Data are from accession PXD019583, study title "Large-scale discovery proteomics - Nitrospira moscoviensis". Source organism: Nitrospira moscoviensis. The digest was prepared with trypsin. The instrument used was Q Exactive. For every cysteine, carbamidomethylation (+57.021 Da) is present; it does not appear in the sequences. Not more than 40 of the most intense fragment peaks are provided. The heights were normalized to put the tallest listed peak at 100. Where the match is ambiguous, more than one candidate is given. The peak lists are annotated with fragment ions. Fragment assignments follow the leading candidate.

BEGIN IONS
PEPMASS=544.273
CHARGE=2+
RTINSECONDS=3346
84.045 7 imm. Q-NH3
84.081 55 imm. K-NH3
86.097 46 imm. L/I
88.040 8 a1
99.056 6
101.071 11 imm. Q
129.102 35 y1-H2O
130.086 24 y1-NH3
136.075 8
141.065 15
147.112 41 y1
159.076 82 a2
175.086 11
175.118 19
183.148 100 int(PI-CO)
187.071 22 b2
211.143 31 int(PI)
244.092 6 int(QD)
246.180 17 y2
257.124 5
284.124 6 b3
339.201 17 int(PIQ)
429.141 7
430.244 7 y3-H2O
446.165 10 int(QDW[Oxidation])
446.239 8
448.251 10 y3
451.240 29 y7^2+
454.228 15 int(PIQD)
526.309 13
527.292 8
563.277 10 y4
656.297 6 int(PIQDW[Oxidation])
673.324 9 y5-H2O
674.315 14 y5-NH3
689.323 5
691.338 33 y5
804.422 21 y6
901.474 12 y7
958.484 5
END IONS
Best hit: DAPIQDW[Oxidation]VK, probability 75%
Precursor neutral mass: 1086.531 Da